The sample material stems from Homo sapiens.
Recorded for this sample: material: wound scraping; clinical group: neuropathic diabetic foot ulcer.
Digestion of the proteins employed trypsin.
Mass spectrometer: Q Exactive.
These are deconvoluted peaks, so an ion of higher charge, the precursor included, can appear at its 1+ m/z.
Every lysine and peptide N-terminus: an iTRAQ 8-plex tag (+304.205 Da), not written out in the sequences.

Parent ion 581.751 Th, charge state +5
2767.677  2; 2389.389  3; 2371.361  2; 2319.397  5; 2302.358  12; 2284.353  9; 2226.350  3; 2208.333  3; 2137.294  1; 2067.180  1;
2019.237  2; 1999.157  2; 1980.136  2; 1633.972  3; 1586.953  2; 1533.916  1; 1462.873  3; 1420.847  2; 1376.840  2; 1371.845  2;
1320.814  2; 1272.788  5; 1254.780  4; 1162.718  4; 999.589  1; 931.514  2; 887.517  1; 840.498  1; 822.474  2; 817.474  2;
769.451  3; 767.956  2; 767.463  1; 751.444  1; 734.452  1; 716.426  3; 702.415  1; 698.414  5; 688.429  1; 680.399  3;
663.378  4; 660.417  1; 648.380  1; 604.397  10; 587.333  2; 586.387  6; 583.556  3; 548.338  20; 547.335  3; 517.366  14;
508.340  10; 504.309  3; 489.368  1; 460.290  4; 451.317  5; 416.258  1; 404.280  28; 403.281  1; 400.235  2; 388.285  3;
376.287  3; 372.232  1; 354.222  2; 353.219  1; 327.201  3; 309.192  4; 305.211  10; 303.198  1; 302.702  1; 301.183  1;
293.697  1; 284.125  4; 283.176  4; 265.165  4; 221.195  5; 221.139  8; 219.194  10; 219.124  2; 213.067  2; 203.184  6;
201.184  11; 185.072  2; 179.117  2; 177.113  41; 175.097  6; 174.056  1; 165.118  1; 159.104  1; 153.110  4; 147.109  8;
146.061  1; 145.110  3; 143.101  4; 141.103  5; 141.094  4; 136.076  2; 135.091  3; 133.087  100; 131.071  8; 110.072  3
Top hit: VLSPADKTNVKAAWGK isolated at M+3 80%; else VLSPADKTN[Deamidated]VKAAWGK isolated at M+2 10%
Organism: Homo sapiens
Annotated peaks, assuming the first:
* 451.317 = y1
* 508.340 = y2
* 734.452 = y12^3
* 404.280 = b1
* 517.366 = b2
* 604.397 = b3
* 887.517 = b6
* 660.417 = b7^2
* 1420.847 = b8
* 767.956 = b9^2
* 1633.972 = b10
* 817.474 = b10^2
* 2137.294 = b12
* 2208.333 = b13
* 586.387 = b3-18
* 702.415 = b8-17^2
* 376.287 = a1
* 489.368 = a2
* 305.211 = whole tag